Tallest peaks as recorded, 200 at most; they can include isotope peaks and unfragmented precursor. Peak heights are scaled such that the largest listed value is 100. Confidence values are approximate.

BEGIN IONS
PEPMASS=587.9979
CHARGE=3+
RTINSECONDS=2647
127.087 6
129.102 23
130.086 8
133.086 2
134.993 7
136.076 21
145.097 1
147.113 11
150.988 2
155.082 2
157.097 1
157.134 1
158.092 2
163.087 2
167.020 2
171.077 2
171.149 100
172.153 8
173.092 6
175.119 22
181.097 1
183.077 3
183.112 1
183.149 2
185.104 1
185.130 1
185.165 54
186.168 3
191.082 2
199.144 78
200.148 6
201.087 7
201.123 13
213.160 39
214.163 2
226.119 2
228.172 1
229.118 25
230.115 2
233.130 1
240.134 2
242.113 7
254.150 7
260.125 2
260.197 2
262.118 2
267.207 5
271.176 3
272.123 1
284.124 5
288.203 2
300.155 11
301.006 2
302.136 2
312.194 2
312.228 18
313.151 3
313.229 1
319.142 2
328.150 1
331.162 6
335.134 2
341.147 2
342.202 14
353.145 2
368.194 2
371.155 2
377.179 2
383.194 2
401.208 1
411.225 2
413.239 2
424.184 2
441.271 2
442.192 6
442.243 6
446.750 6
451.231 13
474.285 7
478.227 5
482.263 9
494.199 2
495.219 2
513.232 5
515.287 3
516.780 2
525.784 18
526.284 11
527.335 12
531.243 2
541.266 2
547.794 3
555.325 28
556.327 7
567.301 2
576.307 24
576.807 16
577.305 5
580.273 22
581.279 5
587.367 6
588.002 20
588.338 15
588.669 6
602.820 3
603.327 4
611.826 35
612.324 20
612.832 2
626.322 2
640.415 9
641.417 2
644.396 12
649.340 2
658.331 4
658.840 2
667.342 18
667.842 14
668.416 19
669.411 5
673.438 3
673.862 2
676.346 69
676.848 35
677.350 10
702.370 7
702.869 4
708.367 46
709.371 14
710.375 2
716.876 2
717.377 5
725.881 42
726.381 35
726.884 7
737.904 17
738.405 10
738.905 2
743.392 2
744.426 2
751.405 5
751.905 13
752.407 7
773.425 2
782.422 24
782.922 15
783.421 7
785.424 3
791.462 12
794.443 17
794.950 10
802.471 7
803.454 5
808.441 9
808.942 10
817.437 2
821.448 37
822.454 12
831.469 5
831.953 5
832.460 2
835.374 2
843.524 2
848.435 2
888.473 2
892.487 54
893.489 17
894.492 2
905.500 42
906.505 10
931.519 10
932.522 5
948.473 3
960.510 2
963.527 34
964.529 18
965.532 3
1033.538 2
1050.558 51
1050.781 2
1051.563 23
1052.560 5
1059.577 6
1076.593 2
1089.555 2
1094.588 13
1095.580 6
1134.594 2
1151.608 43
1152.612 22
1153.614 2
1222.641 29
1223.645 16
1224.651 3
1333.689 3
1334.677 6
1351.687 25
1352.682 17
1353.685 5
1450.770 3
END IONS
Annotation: none
Likeliest peptide: not identified
Precursor neutral mass: 1760.972 Da

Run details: Sample source (organism): Mus musculus. Experimental condition: strain: RAW264.7; material: macrophage cell line whole-cell lysate; time: 20 minutes; extract: anti-Gpr54 immunoprecipitation, on-bead tryptic digest. Proteolysis was carried out with trypsin. The instrument was Q Exactive, and the fragmentation method was HCD.